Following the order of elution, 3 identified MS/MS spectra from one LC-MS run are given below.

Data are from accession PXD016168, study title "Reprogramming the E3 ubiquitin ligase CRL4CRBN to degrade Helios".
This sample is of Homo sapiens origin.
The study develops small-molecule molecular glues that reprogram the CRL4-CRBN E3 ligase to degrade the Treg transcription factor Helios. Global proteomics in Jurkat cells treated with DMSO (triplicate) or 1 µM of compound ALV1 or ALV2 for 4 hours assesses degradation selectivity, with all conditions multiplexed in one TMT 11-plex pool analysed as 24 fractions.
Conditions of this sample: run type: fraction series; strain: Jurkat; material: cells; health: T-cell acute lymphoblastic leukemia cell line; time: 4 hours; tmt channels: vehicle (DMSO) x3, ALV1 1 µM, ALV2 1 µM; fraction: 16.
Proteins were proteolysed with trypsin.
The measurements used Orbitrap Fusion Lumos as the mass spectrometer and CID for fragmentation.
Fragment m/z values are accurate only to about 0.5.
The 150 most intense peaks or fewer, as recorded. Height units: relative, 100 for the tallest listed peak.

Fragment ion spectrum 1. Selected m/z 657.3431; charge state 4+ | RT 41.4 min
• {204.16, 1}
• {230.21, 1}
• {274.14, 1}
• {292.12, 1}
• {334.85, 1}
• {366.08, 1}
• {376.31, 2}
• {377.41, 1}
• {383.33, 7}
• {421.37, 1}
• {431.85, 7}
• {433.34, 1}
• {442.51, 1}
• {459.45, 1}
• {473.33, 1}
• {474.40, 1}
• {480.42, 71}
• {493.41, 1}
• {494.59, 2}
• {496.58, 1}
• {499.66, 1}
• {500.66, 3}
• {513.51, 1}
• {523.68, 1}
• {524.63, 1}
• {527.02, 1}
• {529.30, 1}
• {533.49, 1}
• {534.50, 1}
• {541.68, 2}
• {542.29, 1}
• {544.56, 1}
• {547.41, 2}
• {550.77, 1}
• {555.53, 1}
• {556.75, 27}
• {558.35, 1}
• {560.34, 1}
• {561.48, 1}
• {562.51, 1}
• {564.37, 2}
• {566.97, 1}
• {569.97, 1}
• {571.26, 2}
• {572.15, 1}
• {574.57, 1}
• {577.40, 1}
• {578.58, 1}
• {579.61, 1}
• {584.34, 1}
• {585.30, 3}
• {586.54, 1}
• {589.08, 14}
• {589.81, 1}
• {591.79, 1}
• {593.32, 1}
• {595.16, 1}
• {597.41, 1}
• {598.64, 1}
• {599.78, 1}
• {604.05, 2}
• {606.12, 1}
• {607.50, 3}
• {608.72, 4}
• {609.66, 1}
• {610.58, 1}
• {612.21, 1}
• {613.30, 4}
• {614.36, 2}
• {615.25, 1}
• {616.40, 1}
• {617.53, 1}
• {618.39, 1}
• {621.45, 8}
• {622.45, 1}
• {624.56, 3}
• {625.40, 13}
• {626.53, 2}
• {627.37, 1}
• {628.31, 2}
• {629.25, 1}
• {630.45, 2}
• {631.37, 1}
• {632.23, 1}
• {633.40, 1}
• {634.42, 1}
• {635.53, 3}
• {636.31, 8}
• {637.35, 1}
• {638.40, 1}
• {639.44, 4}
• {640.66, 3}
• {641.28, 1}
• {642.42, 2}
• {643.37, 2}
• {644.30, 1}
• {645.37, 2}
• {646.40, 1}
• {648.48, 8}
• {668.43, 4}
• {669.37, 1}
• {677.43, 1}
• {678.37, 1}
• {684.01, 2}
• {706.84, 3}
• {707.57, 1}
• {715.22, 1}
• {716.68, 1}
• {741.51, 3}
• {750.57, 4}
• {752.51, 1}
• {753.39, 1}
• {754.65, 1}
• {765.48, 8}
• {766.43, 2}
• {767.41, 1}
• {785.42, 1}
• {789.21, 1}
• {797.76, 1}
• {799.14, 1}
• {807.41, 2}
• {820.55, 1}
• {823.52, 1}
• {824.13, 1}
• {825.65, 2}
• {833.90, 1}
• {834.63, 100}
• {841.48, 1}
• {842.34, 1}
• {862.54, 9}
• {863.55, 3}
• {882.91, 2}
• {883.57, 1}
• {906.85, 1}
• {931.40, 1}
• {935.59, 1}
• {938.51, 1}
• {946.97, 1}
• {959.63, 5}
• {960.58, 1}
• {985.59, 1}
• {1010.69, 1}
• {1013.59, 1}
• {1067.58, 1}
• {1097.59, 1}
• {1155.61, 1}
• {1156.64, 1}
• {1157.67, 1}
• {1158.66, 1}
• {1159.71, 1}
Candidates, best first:
* [TMT6plex]-HLHVC[Carbamidomethyl]AEHAQSPAPPPPPALDR | 0.99
Annotation:
ion	m/z
y7^2	383.33
y8^2	431.85
b2 or y9^2	480.42
b13^3	556.75
b14^3	589.08
b8^2	607.50
y6	668.43
y6 isotope	669.37
b11-H2O^2	741.51
b11^2	750.57
y7	765.48
y7 isotope	766.43
b13-H2O^2	825.65
b13^2	834.63
y8	862.54
y8 isotope	863.55
b14^2	882.91
y9	959.63
y9 isotope	960.58

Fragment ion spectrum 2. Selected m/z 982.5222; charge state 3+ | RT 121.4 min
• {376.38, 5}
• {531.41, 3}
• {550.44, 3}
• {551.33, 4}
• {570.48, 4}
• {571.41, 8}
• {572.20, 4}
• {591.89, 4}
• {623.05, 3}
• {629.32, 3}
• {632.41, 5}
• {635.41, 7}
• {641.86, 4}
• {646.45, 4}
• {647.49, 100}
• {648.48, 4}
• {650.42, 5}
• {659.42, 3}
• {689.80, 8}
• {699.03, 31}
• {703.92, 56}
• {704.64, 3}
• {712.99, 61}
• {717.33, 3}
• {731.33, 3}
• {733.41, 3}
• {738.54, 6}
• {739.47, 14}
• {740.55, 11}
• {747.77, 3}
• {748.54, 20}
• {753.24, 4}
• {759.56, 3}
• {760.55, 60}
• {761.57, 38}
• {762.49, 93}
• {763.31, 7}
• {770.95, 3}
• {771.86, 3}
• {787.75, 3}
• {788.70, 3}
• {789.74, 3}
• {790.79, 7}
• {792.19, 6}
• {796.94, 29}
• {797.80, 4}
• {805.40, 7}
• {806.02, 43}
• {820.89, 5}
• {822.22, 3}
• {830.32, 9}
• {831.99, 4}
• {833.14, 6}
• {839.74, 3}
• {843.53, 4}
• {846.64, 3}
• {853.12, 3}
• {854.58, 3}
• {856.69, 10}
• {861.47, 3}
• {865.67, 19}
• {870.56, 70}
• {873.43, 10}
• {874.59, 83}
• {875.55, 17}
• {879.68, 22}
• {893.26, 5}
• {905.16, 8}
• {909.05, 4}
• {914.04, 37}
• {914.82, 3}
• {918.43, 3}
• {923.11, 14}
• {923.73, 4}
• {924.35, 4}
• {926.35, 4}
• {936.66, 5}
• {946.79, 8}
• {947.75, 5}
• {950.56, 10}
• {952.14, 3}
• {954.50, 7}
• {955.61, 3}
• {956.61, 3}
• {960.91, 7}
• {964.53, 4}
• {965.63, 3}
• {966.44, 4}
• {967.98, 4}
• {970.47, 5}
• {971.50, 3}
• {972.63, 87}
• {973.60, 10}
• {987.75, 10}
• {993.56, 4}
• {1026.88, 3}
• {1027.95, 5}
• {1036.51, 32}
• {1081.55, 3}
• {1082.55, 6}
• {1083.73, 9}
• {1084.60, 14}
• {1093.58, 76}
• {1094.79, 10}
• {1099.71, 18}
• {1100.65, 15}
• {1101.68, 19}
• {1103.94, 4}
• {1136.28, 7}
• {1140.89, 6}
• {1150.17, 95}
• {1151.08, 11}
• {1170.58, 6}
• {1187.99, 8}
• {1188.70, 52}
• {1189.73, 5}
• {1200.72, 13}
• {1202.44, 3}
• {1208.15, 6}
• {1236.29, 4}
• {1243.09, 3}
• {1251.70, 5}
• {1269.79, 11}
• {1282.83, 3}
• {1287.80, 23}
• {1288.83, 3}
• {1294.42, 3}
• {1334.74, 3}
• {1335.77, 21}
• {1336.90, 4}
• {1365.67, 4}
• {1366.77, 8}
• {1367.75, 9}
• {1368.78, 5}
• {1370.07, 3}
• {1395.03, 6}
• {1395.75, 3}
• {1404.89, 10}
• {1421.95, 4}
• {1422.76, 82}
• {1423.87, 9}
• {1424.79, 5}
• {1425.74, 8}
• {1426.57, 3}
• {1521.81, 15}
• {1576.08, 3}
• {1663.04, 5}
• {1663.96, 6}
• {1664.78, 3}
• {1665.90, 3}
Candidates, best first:
* [TMT6plex]-TTVTELPQTSHVSFSEPDIPSSK[TMT6plex] | 0.99
Annotation:
ion	m/z
y1	376.38
b3	531.41
y3	550.44
b4	632.41
y4	647.49
y4 isotope	648.48
b11-H2O^2	703.92
b11^2	712.99
y5	760.55
b12^2	762.49
b13-H2O^2	796.94
b13^2	806.02
y13^2	830.32
b14-H2O^2	870.56
y14^2	873.43
b6	874.59
y6	875.55
b14^2	879.68
b15-H2O^2	914.04
b15^2	923.11
y7	972.63
y7 isotope	973.60
b16^2	987.75
y17^2 or b17^2	1036.51
y8-H2O	1083.73
b8	1099.71
b8 isotope	1100.65
y8	1101.68
b19^2	1150.17
y9	1188.70
y9 isotope	1189.73
b9	1200.72
y20^2	1208.15
b10-H2O	1269.79
b10	1287.80
b10 isotope	1288.83
y10	1335.77
y10 isotope	1336.90
y11	1422.76
y11 isotope	1423.87
y12	1521.81

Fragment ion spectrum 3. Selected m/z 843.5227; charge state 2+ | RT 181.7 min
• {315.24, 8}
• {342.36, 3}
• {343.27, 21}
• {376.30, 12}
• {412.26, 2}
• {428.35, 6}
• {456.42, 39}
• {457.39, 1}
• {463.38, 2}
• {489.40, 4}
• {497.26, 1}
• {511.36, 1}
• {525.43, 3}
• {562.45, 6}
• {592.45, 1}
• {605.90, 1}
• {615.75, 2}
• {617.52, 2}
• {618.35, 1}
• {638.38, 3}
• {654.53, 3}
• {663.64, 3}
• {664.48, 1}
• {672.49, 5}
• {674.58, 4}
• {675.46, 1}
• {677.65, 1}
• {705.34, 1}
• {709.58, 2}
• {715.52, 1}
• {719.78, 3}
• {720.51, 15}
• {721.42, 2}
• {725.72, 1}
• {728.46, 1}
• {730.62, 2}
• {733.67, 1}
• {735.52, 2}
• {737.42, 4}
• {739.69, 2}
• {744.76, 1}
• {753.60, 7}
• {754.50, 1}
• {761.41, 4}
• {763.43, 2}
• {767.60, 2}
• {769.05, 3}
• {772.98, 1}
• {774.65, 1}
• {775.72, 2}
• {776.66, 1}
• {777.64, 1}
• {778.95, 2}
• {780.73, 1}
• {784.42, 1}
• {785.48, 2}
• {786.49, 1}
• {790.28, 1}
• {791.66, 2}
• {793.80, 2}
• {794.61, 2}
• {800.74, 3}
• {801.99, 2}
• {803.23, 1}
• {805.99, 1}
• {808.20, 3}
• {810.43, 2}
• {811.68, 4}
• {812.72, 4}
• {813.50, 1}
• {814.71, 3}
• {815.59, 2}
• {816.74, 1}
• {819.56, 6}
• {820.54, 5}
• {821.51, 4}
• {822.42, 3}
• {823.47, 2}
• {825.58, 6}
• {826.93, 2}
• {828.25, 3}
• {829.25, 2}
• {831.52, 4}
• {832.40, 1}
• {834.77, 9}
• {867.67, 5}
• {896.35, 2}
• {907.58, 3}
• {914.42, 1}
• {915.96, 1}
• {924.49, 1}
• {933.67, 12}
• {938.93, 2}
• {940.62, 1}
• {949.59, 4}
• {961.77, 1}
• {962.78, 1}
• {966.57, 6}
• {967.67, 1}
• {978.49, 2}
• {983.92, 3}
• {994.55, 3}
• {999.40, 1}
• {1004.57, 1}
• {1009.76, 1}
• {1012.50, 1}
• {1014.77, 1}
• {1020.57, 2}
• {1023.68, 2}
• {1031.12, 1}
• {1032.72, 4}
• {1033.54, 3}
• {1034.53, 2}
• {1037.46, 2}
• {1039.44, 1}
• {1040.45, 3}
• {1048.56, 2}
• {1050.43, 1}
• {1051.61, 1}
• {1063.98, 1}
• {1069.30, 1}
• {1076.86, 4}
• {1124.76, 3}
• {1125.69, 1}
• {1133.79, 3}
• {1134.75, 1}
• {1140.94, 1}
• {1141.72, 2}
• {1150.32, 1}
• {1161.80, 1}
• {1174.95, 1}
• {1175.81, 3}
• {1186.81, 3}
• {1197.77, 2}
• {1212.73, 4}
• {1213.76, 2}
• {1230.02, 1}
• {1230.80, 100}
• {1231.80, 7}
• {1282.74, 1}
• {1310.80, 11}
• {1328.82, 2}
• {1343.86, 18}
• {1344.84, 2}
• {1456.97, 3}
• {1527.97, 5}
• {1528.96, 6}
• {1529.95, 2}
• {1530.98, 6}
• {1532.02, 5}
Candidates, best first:
* [TMT6plex]-IIPTVNVGTWK[TMT6plex] | 0.99
Annotation:
ion	m/z
a1	315.24
b1	343.27
y1	376.30
a2	428.35
b2	456.42
b2 isotope	457.39
a3	525.43
y2	562.45
b4	654.53
y10^2	672.49
y4	720.51
y4 isotope	721.42
b5	753.60
b5 isotope	754.50
y5	819.56
precursor-H2O^2	834.77
b6	867.67
y6	933.67
b7-NH3	949.59
b8	1023.68
y7	1032.72
y7 isotope	1033.54
b9	1124.76
b9 isotope	1125.69
y8	1133.79
y8 isotope	1134.75
y9-H2O	1212.73
y9	1230.80
y9 isotope	1231.80
b10	1310.80
y10	1343.86
y10 isotope	1344.84